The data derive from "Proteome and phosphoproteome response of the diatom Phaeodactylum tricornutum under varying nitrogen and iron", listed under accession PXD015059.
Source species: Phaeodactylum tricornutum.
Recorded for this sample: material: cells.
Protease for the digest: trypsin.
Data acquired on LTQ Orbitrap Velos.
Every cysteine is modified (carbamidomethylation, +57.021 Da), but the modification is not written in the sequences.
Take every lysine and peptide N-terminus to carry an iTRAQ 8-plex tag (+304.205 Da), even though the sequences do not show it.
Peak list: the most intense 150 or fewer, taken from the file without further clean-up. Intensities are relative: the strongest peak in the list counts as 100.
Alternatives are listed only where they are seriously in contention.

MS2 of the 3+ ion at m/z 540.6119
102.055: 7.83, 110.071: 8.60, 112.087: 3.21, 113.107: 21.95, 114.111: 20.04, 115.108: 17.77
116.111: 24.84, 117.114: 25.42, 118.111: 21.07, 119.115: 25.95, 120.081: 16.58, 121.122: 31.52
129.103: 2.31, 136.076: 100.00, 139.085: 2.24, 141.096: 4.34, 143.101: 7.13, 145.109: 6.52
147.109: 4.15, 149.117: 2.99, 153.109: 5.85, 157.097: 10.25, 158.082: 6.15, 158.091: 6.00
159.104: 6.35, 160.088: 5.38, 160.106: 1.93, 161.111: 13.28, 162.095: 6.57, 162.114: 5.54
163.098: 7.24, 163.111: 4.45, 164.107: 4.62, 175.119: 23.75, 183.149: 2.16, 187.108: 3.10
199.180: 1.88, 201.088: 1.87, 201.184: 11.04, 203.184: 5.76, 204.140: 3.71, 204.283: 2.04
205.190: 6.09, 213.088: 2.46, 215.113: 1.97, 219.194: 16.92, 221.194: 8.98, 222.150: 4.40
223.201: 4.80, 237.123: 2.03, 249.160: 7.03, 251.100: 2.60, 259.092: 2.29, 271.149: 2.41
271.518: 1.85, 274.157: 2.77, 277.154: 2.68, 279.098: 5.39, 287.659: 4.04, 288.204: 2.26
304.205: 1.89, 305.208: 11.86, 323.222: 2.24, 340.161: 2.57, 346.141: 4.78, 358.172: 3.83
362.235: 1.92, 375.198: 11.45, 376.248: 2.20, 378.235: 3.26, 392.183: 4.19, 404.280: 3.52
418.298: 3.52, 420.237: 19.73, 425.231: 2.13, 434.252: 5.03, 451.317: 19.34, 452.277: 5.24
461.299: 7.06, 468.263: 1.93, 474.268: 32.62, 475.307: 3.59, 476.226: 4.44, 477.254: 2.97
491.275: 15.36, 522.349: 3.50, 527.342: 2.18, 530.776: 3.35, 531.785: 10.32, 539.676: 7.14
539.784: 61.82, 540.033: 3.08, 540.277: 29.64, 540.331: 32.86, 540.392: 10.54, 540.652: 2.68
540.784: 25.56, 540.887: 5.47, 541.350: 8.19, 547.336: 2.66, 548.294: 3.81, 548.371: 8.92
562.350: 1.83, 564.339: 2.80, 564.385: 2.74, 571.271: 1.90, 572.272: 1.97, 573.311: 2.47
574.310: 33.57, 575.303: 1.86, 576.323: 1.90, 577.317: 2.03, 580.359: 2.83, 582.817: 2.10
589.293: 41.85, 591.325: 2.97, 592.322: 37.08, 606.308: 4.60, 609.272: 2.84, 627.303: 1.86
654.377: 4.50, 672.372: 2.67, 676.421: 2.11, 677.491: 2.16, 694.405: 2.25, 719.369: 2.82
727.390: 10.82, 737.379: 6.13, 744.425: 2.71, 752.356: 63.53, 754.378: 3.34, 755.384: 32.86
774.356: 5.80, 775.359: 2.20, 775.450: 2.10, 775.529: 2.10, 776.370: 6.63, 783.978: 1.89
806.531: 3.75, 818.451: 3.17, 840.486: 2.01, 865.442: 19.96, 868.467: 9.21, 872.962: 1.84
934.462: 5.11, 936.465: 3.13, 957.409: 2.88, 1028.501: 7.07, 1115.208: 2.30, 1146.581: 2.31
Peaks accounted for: E immonium = 102.055, R-17 immonium = 112.087, reporter ion = 113.107, reporter ion = 114.111, reporter ion = 115.108, reporter ion = 116.111, reporter ion = 117.114, reporter ion = 118.111, reporter ion = 119.115, reporter ion = 121.122, Y immonium = 136.076, y(1)-17 = 158.091, y(1) = 175.119, int AE = 201.088, int YL-28 = 249.160, int YD-28 = 251.100, int YL = 277.154, int YD = 279.098, y(3)-17 = 358.172, y(3) = 375.198, int LYD = 392.183, b(1) = 420.237, y(4) = 474.268, b(2) = 491.275, y(5)-17 = 572.272, b(3)-18 = 574.310, y(5) = 589.293, b(3) = 592.322, a(4) = 727.390, b(4)-18 = 737.379, y(6) = 752.356, b(4) = 755.384, y(7) = 865.442, b(5) = 868.467, y(8) = 1028.501
Assignment: DATYLYDVAER, almost certain
Elemental formula: C65[13C]7H110N17[15N]O24; Monoisotopic mass: 1618.8146 Da; Precursor error: -0.4 ppm; Taxon: Phaeodactylum tricornutum; Observed mass: 1618.814 Da; Order not fixed by the main ion series: A9-E10